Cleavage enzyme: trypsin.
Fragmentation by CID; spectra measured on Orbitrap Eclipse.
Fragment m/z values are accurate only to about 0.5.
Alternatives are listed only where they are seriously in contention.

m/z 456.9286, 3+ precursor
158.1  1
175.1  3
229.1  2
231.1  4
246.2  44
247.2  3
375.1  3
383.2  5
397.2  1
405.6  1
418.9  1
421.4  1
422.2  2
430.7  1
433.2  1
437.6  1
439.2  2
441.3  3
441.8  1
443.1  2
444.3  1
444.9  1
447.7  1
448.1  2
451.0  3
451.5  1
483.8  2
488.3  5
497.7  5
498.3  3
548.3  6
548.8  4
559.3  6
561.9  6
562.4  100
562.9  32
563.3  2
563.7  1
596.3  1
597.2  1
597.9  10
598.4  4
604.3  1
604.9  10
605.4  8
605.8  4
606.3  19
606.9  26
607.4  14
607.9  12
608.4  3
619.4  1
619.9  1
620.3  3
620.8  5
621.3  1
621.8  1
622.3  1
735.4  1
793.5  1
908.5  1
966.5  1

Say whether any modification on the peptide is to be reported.
Yes. Mods: a TMTpro tag on the N-terminus.

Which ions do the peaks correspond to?
175.1 -> y1 +R, 246.2 -> y2 +A, 375.1 -> y3 +E, 488.3 -> y4 +L, 559.3 -> y5 +A, 231.1 -> b1^2+ +(+304.21)-R, 441.3 -> b4^2+ +YWA, 497.7 -> b5^2+ +L, 562.4 -> b6^2+ +E, 597.9 -> b7^2+ +A, 606.3 -> b2-18, 451.0 -> precursor-18^3+

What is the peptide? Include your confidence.
(+304.21)-RYWALEAR (near certain, 99%)

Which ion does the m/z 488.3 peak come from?
mz=488.3; ion=y4; description=the last 4 residues (LEAR), charge 1+

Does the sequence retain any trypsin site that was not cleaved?
1 in total, after R1.